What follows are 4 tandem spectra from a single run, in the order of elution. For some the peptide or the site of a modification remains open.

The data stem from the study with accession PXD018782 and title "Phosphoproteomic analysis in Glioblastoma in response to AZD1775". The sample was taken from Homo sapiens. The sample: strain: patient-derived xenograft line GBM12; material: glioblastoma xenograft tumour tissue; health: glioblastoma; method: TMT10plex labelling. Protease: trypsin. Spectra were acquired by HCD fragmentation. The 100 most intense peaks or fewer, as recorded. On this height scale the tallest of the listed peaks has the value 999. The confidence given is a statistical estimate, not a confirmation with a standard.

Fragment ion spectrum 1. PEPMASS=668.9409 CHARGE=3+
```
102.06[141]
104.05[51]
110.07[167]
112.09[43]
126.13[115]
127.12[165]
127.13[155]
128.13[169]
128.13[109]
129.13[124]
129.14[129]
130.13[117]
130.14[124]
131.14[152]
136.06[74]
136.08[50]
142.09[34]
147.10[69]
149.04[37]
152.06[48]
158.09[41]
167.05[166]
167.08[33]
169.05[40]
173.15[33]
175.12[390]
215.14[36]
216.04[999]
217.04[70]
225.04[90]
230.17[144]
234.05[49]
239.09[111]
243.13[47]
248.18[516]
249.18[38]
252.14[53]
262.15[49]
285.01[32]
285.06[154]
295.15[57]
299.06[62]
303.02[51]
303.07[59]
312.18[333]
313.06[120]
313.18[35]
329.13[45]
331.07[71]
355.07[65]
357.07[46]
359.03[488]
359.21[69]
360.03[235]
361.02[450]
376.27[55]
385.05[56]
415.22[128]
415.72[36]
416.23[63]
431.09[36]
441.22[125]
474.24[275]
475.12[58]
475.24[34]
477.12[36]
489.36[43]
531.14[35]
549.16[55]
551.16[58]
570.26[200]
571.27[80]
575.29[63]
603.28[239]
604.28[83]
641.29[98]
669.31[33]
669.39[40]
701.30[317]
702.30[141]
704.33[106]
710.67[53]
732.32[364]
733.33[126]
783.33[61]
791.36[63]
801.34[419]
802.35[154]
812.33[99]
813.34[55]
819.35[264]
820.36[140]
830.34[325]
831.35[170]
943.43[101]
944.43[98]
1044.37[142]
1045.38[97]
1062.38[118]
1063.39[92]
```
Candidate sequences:
  [+229.1629]-EDEESY[+79.9663]IEMEEHR, 99%
Precursor error: -0.7 ppm
Intensity explained: 69%
Source protein: GRB2-associated-binding protein 3 (GAB3, Q8WWW8)
Location: 501-513
Order not shown by the fragments: none
Ion assignments:
| m/z | ion |
|---|---|
| 102.06 | immonium E |
| 104.05 | immonium M |
| 110.07 | immonium H |
| 112.09 | immonium R-NH3 |
| 126.13 | reporter |
| 127.12 | reporter |
| 127.13 | reporter |
| 128.13 | reporter |
| 128.13 | reporter |
| 129.13 | reporter |
| 129.14 | reporter |
| 130.13 | reporter |
| 130.14 | reporter |
| 131.14 | reporter |
| 136.08 | immonium Y |
| 158.09 | y1-NH3+ |
| 175.12 | y1+ |
| 215.14 | int. IE-CO |
| 216.04 | immonium Y(ph) |
| 217.04 | immonium Y(ph) 13C |
| 230.17 | whole tag |
| 243.13 | int. IE |
| 295.15 | y2-NH3+ |
| 303.07 | int. SY[+79.9663]-CO |
| 312.18 | y2+ |
| 313.06 | int. SY[+79.9663]-H2O |
| 313.18 | y2+ 13C |
| 331.07 | int. SY[+79.9663] |
| 359.21 | b1+ |
| 441.22 | y3+ |
| 474.24 | b2+ |
| 475.24 | b2+ 13C |
| 570.26 | y4+ |
| 571.27 | y4+ 13C |
| 575.29 | a3+ |
| 603.28 | b3+ |
| 604.28 | b3+ 13C |
| 701.30 | y5+ |
| 702.30 | y5+ 13C |
| 704.33 | a4+ |
| 732.32 | b4+ |
| 733.33 | b4+ 13C |
| 791.36 | a5+ |
| 801.34 | b5-H2O+ |
| 802.35 | b5-H2O+ 13C |
| 812.33 | y6-H2O+ |
| 813.34 | y6-H2O+ 13C |
| 819.35 | b5+ |
| 820.36 | b5+ 13C |
| 830.34 | y6+ |
| 831.35 | y6+ 13C |
| 943.43 | y7+ |
| 944.43 | y7+ 13C |
| 1044.37 | b6-H2O+ |
| 1045.38 | b6-H2O+ 13C |
| 1062.38 | b6+ |
| 1063.39 | b6+ 13C |

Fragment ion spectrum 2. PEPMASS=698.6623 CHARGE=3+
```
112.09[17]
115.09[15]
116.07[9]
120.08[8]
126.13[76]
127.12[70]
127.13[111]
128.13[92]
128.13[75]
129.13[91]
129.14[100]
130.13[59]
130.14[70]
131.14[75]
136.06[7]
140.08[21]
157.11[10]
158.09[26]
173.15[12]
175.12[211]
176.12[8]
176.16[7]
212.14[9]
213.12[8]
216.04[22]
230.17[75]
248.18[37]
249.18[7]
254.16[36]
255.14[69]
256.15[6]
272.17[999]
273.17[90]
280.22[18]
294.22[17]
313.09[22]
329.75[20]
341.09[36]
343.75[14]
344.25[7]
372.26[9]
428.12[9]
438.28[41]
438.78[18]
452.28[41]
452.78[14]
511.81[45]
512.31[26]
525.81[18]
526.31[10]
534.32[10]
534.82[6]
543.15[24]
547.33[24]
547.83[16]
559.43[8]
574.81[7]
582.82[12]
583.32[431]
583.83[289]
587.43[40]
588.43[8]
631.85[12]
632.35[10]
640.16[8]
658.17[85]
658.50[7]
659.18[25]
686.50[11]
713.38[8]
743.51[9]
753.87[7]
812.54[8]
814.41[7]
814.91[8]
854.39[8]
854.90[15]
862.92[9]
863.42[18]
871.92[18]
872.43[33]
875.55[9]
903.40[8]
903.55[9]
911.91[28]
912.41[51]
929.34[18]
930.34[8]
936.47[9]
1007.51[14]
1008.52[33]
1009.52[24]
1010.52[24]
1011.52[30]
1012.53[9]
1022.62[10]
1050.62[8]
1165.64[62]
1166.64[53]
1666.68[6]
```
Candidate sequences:
  [+229.1629]-K[+229.1629]VGC[+57.0215]FDPY[+79.9663]SDDPR, 98%
Precursor error: -2.1 ppm
Intensity explained: 86%
Source protein: Lethal(2) giant larvae protein homolog 1 (LLGL1, Q15334)
Location: 502-514
Order not shown by the fragments: Y8-D10
Ion assignments:
| m/z | ion |
|---|---|
| 112.09 | immonium R-NH3 |
| 120.08 | immonium F |
| 126.13 | reporter |
| 127.12 | reporter |
| 127.13 | reporter |
| 128.13 | reporter |
| 128.13 | reporter |
| 129.13 | reporter |
| 129.14 | reporter |
| 130.13 | reporter |
| 130.14 | reporter |
| 131.14 | reporter |
| 157.11 | y1-H2O+ |
| 158.09 | y1-NH3+ |
| 175.12 | y1+ |
| 176.12 | y1+ 13C |
| 216.04 | immonium Y(ph) |
| 230.17 | whole tag |
| 254.16 | y2-H2O+ |
| 255.14 | y2-NH3+ |
| 256.15 | y2-NH3+ 13C |
| 272.17 | y2+ |
| 273.17 | y2+ 13C |
| 294.22 | b1++ |
| 313.09 | int. PY[+79.9663]-CO |
| 341.09 | int. PY[+79.9663] |
| 343.75 | b2++ |
| 344.25 | b2++ 13C |
| 372.26 | b3++ |
| 428.12 | int. PY[+79.9663]S |
| 452.28 | b4++ |
| 452.78 | b4++ 13C |
| 525.81 | b5++ |
| 526.31 | b5++ 13C |
| 543.15 | int. DPY[+79.9663]S |
| 559.43 | a1+ |
| 574.81 | b6-NH3++ |
| 583.32 | b6++ |
| 583.83 | b6++ 13C |
| 587.43 | b1+ |
| 588.43 | b1+ 13C |
| 631.85 | b7++ |
| 632.35 | b7++ 13C |
| 658.17 | int. PY[+79.9663]SDD |
| 658.50 | a2+ |
| 659.18 | int. PY[+79.9663]SDD 13C |
| 686.50 | b2+ |
| 743.51 | b3+ |
| 854.39 | b10++ |
| 854.90 | b10++ 13C |
| 875.55 | a4+ |
| 903.40 | b11-NH3++ |
| 903.55 | b4+ |
| 911.91 | b11++ |
| 912.41 | b11++ 13C |
| 929.34 | y7+ |
| 930.34 | y7+ 13C |
| 1022.62 | a5+ |
| 1050.62 | b5+ |
| 1165.64 | b6+ |
| 1166.64 | b6+ 13C |

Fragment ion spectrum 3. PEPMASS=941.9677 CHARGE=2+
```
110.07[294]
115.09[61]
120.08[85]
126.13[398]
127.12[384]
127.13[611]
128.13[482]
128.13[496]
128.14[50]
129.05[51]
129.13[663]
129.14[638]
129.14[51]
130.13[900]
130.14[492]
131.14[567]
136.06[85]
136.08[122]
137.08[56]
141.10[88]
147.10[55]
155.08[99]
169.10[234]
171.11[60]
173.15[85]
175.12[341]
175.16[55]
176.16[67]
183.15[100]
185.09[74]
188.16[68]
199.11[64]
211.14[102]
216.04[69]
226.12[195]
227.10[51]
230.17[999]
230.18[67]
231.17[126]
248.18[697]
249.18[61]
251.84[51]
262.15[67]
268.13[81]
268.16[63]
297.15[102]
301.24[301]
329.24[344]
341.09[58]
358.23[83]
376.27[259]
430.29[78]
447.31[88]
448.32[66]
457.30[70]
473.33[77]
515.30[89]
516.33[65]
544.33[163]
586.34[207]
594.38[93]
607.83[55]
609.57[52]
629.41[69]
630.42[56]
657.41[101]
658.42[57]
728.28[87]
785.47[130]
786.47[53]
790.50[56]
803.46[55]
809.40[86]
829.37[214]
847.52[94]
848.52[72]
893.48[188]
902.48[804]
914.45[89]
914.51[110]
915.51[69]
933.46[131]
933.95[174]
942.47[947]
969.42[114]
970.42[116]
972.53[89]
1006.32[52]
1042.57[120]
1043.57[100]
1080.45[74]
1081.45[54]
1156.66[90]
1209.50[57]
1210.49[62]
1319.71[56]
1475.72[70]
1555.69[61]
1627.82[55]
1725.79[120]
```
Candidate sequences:
  [+229.1629]-VTNLQEGAIY[+79.9663]YFR, 50%
  [+229.1629]-VTNLQEGAIYY[+79.9663]FR, 45%
These differ only in where the modification sits.
Source protein: Titin (TTN, Q8WZ42)
Location: 27265-27277
Ion assignments, taking the likeliest candidate:
| m/z | ion |
|---|---|
| 120.08 | immonium F |
| 126.13 | reporter |
| 127.12 | reporter |
| 127.13 | reporter |
| 128.13 | reporter |
| 128.13 | reporter |
| 128.14 | reporter |
| 129.13 | reporter |
| 129.14 | reporter |
| 129.14 | reporter |
| 130.13 | reporter |
| 130.14 | reporter |
| 131.14 | reporter |
| 136.08 | immonium Y |
| 175.12 | y1+ |
| 216.04 | immonium Y(ph) |
| 230.17 | whole tag |
| 231.17 | whole tag 13C |
| 301.24 | a1+ |
| 329.24 | b1+ |
| 430.29 | b2+ |
| 516.33 | a3+ |
| 544.33 | b3+ |
| 629.41 | a4+ |
| 630.42 | a4+ 13C |
| 657.41 | b4+ |
| 658.42 | b4+ 13C |
| 728.28 | y4+ |
| 785.47 | b5+ |
| 786.47 | b5+ 13C |
| 914.51 | b6+ |
| 915.51 | b6+ 13C |
| 969.42 | y7+ |
| 970.42 | y7+ 13C |
| 1042.57 | b8+ |
| 1043.57 | b8+ 13C |
| 1080.45 | y8-H2O+ |
| 1081.45 | y8-H2O+ 13C |
| 1209.50 | y9-NH3+ |
| 1210.49 | y9-NH3+ 13C |

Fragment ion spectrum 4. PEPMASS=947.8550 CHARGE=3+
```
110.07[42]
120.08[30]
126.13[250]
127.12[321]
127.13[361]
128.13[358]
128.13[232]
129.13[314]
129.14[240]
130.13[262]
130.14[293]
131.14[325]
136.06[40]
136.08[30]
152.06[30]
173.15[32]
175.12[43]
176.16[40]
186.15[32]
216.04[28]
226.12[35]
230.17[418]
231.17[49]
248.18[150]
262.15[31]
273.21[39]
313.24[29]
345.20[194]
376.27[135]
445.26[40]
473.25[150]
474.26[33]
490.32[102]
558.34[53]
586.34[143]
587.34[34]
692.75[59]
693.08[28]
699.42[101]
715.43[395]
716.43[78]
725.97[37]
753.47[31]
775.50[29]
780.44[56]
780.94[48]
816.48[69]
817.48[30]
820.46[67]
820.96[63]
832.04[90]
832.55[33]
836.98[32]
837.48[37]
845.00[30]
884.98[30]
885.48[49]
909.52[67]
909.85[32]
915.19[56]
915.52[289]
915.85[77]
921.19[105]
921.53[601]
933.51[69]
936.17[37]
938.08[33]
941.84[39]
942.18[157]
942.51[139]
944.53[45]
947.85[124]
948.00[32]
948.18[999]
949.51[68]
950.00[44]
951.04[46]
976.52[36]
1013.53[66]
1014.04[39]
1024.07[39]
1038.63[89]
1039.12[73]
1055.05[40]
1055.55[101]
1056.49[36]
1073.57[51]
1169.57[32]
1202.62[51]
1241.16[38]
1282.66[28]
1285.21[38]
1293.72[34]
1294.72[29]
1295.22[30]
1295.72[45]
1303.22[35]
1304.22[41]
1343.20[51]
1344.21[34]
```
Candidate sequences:
  [+229.1629]-DQLIY[+79.9663]NLLK[+229.1629]EEQTPQNK[+229.1629], 90%
Precursor error: +4.9 ppm
Intensity explained: 62%
Source protein: L-lactate dehydrogenase A chain (LDHA, P00338)
Location: 6-22
Order not shown by the fragments: Y5-N6, P14-Q15
Ion assignments:
| m/z | ion |
|---|---|
| 126.13 | reporter |
| 127.12 | reporter |
| 127.13 | reporter |
| 128.13 | reporter |
| 128.13 | reporter |
| 129.13 | reporter |
| 129.14 | reporter |
| 130.13 | reporter |
| 130.14 | reporter |
| 131.14 | reporter |
| 136.08 | immonium Y |
| 216.04 | immonium Y(ph) |
| 226.12 | int. PQ |
| 230.17 | whole tag |
| 231.17 | whole tag 13C |
| 345.20 | b1+ |
| 376.27 | y1+ |
| 445.26 | a2+ |
| 473.25 | b2+ |
| 474.26 | b2+ 13C |
| 490.32 | y2+ |
| 558.34 | a3+ |
| 586.34 | b3+ |
| 587.34 | b3+ 13C |
| 699.42 | b4+ |
| 715.43 | y4+ |
| 716.43 | y4+ 13C |
| 780.44 | y9++ |
| 780.94 | y9++ 13C |
| 816.48 | y5+ |
| 817.48 | y5+ 13C |
| 820.46 | b9++ |
| 820.96 | b9++ 13C |
| 836.98 | y10++ |
| 837.48 | y10++ 13C |
| 884.98 | b10++ |
| 885.48 | b10++ 13C |
| 915.19 | precursor-H3PO4+++ |
| 941.84 | precursor-H2O+++ |
| 942.18 | precursor-NH3+++ |
| 942.51 | precursor-NH3+++ 13C |
| 944.53 | y6+ |
| 947.85 | precursor+++ |
| 949.51 | b11++ |
| 950.00 | b11++ 13C |
| 1013.53 | b12++ |
| 1014.04 | b12++ 13C |
| 1055.05 | b13-H2O++ |
| 1056.49 | b6+ |
| 1073.57 | y7+ |
| 1169.57 | b7+ |
| 1202.62 | y8+ |
| 1282.66 | b8+ |